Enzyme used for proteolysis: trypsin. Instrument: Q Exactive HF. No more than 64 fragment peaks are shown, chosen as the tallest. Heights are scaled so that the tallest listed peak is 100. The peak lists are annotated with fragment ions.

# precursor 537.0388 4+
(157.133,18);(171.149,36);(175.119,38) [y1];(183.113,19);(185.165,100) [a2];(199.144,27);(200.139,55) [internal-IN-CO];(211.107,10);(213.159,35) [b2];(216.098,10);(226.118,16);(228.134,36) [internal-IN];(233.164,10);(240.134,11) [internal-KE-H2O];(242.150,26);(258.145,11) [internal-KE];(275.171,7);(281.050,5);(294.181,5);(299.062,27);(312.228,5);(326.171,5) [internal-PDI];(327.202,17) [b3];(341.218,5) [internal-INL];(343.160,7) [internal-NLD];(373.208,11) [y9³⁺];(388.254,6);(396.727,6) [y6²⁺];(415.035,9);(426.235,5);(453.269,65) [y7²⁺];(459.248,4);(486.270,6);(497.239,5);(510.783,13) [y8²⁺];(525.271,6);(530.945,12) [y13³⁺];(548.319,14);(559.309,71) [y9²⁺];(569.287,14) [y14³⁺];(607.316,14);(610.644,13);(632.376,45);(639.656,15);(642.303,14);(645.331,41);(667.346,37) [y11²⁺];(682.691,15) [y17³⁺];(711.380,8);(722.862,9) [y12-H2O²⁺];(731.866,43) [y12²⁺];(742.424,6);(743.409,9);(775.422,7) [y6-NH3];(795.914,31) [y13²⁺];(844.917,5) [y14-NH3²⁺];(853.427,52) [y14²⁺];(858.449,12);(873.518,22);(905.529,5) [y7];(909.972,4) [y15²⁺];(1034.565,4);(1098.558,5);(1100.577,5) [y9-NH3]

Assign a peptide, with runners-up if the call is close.
VINLDKESEPDIYNAIRR [99%]

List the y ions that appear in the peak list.
y1, y6, y7, y8, y9, y11, y12, y13, y14, y15 and y17.

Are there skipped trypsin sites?
2 altogether: after K6 and R17.